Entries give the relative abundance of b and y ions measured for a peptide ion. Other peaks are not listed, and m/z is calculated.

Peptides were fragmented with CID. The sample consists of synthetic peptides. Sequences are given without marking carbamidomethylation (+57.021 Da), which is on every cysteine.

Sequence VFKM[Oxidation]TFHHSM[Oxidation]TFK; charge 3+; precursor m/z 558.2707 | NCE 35
mz:188.123 int:1 <b3^2+>
mz:198.118 int:1 <y3^2+>
mz:247.144 int:7 <b2>
mz:294.181 int:2 <y2>
mz:312.165 int:1 <b5^2+>
mz:315.152 int:1 <y5^2+>
mz:375.239 int:5 <b3>
mz:383.681 int:20 <y6^2+>
mz:395.229 int:2 <y3>
mz:452.211 int:10 <y7^2+>
mz:454.228 int:12 <b7^2+>
mz:522.274 int:13 <b4>
mz:522.758 int:13 <b8^2+>
mz:525.745 int:52 <y8^2+>
mz:542.264 int:10 <y4>
mz:566.274 int:2 <b9^2+>
mz:576.269 int:8 <y9^2+>
mz:623.322 int:2 <b5>
mz:629.296 int:13 <y5>
mz:649.786 int:37 <y10^2+>
mz:690.315 int:8 <b11^2+>
mz:713.834 int:100 <y11^2+>
mz:763.850 int:10 <b12^2+>
mz:766.355 int:11 <y6>
mz:770.391 int:2 <b6>
mz:787.368 int:28 <y12^2+>
mz:903.414 int:2 <y7>
mz:907.449 int:6 <b7>
mz:1044.508 int:1 <b8>
mz:1050.483 int:1 <y8>
mz:1131.540 int:1 <b9>
mz:1151.530 int:1 <y9>

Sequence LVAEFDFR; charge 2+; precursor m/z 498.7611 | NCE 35
mz:175.119 int:1 <y1>
mz:213.160 int:25 <b2>
mz:284.197 int:5 <b3>
mz:292.645 int:1 <y4^2+>
mz:322.187 int:13 <y2>
mz:357.166 int:1 <y5^2+>
mz:392.685 int:4 <y6^2+>
mz:413.239 int:7 <b4>
mz:437.214 int:4 <y3>
mz:442.219 int:2 <y7^2+>
mz:560.308 int:2 <b5>
mz:584.283 int:15 <y4>
mz:675.335 int:9 <b6>
mz:713.325 int:12 <y5>
mz:784.362 int:100 <y6>
mz:822.403 int:1 <b7>
mz:883.431 int:2 <y7>

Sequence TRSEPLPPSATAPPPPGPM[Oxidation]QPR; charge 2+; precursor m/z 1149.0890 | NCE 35
mz:400.230 int:5 <y3>
mz:474.231 int:50 <b4>
mz:547.266 int:1 <y4>
mz:569.299 int:2 <b11^2+>
mz:580.798 int:3 <y11^2+>
mz:604.817 int:1 <b12^2+>
mz:631.322 int:1 <y12^2+>
mz:644.318 int:8 <y5>
mz:653.344 int:1 <b13^2+>
mz:684.367 int:43 <b6>
mz:701.340 int:5 <y6>
mz:710.356 int:3 <y14^2+>
mz:750.396 int:3 <b15^2+>
mz:781.420 int:4 <b7>
mz:798.393 int:8 <y7>
mz:807.409 int:20 <y16^2+>
mz:875.960 int:4 <b18^2+>
mz:878.473 int:6 <b8>
mz:895.445 int:9 <y8>
mz:912.477 int:9 <y18^2+>
mz:949.477 int:2 <b19^2+>
mz:965.505 int:17 <b9>
mz:992.498 int:12 <y9>
mz:1013.507 int:12 <b20^2+>
mz:1020.515 int:8 <y20^2+>
mz:1036.542 int:8 <b10>
mz:1062.033 int:5 <b21^2+>
mz:1089.551 int:80 <y10>
mz:1098.565 int:9 <y21^2+>
mz:1137.590 int:16 <b11>
mz:1160.588 int:6 <y11>
mz:1208.627 int:100 <b12>
mz:1261.636 int:13 <y12>
mz:1305.680 int:18 <b13>
mz:1332.673 int:4 <y13>
mz:1402.733 int:7 <b14>
mz:1499.785 int:7 <b15>
mz:1516.758 int:1 <y15>
mz:1596.838 int:7 <b16>
mz:1613.810 int:29 <y16>
mz:1653.859 int:10 <b17>
mz:1823.947 int:36 <y18>
mz:1897.948 int:3 <b19>
mz:1952.990 int:1 <y19>

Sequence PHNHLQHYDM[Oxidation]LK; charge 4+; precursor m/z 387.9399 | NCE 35
mz:147.113 int:4 <y1>
mz:175.085 int:1 <b3^2+>
mz:200.440 int:1 <b5^3+>
mz:204.120 int:1 <y3^2+>
mz:235.119 int:18 <b2>
mz:243.614 int:12 <b4^2+>
mz:260.197 int:2 <y2>
mz:261.633 int:1 <y4^2+>
mz:274.799 int:1 <y6^3+>
mz:288.812 int:12 <b7^3+>
mz:300.156 int:8 <b5^2+>
mz:343.165 int:44 <y5^2+>
mz:343.167 int:44 <b8^3+>
mz:349.162 int:3 <b3>
mz:355.180 int:12 <y8^3+>
mz:364.185 int:10 <b6^2+>
mz:381.509 int:19 <b9^3+>
mz:400.866 int:4 <y9^3+>
mz:407.232 int:9 <y3>
mz:411.694 int:8 <y6^2+>
mz:430.521 int:16 <b10^3+>
mz:432.715 int:27 <b7^2+>
mz:475.724 int:7 <y7^2+>
mz:484.566 int:100 <y11^3+>
mz:486.221 int:12 <b4>
mz:522.259 int:18 <y4>
mz:532.266 int:18 <y8^2+>
mz:571.760 int:4 <b9^2+>
mz:599.305 int:1 <b5>
mz:600.795 int:2 <y9^2+>
mz:645.278 int:11 <b10^2+>
mz:657.817 int:1 <y10^2+>
mz:685.323 int:10 <y5>
mz:727.363 int:3 <b6>
mz:822.381 int:3 <y6>
mz:864.422 int:1 <b7>
mz:950.440 int:1 <y7>
mz:1063.524 int:1 <y8>